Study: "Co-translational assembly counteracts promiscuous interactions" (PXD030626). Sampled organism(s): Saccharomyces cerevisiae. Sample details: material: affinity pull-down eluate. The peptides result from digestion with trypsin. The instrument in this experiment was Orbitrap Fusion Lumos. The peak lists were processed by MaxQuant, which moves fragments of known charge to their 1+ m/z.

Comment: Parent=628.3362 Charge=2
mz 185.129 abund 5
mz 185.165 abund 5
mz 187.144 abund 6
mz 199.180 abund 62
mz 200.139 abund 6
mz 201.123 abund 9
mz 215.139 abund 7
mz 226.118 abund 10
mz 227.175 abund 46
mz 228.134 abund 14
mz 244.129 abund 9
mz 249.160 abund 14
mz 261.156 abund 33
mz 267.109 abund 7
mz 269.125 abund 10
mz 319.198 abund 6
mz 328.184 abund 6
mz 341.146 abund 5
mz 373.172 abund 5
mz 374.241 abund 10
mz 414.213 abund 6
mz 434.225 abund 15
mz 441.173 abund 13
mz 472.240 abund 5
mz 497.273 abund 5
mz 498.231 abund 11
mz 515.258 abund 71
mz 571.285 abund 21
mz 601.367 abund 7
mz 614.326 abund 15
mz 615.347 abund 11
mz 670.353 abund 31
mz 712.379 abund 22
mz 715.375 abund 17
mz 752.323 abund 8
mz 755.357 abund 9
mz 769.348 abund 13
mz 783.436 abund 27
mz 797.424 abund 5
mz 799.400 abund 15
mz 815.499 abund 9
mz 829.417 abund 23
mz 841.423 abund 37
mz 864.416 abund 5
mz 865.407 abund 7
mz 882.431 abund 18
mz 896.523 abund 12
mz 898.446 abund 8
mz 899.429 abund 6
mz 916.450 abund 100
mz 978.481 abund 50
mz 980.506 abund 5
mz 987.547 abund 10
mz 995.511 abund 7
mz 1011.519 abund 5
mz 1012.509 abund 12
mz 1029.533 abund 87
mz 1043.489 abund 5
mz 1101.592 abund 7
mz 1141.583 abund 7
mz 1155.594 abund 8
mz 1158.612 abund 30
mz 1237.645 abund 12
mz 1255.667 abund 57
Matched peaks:
* 261.156 = y2 +NK
* 374.241 = y3 +I
* 601.367 = y5 +NL
* 815.499 = y7 +TI
* 987.547 = y9 +GD
* 1101.592 = y10 +N
* 1158.612 = y11 +G
* 269.125 = b3 +PGN
* 441.173 = b5 +GD
* 769.348 = b8 +TIN
* 882.431 = b9 +L
* 995.511 = b10 +I
* 244.129 = y2-NH3
* 1141.583 = y11-NH3
* 752.323 = b8-NH3
* 864.416 = b9-H2O
* 865.407 = b9-NH3
* 978.481 = b10-NH3
* 1255.667 = precursor
Proposed peptides:
1. PGNGDTINLINK, probability 99%
Mods: none | Precursor error: +0.8 ppm | Explained intensity: 27% | Cleavages seen: 8 of 11 | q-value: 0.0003 | Protein: Ubiquitin carboxyl-terminal hydrolase 15 (UBP15, P50101) | Position in protein: 122-133 | Species: Saccharomyces cerevisiae | Neutral mass: 1254.658 Da | Residues whose order the peaks leave open: G4-D5, T6-I7, N11-K12